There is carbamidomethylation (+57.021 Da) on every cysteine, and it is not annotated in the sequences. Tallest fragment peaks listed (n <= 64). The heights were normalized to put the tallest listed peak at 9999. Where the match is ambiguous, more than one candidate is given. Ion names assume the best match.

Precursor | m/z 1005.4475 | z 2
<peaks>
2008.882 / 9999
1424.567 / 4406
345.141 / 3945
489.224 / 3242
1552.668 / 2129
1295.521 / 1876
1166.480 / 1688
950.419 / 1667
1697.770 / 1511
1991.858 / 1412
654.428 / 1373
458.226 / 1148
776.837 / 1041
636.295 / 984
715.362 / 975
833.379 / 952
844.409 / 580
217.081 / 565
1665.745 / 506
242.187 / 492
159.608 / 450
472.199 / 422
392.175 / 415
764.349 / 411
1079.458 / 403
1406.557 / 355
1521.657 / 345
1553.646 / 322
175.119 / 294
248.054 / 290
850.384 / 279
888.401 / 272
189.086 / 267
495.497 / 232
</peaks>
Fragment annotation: {"y1": 175.119, "a2": 189.086, "b2": 217.081, "int LK": 242.187, "b3": 345.141, "y3": 392.175, "b4": 458.226, "y4-NH3": 472.199, "y4": 489.224, "y5": 636.295, "b6": 715.362, "y6": 764.349, "y13++": 776.837, "y14++": 833.379, "b7": 844.409, "y15-H2O++": 888.401, "y8": 950.419, "y9": 1079.458, "y10": 1166.480, "y11": 1295.521, "y12-H2O": 1406.557, "y12": 1424.567, "b13": 1521.657, "y13": 1552.668, "y14": 1665.745}
Plausible peptides:
1) SEQLKEESEGEQFPGCR (confidence 0.99)
Formula: C82H128N24O33S
Calculated monoisotopic mass: 2008.8796 Da
Observed mass: 2008.880 Da

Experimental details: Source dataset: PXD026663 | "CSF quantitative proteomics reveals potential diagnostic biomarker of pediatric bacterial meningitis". Sample: Homo sapiens. Sample conditions: material: cerebrospinal fluid. Proteolysis was carried out with trypsin. Instrument | Q Exactive. The software merged each recognised isotope cluster into one peak at charge 1.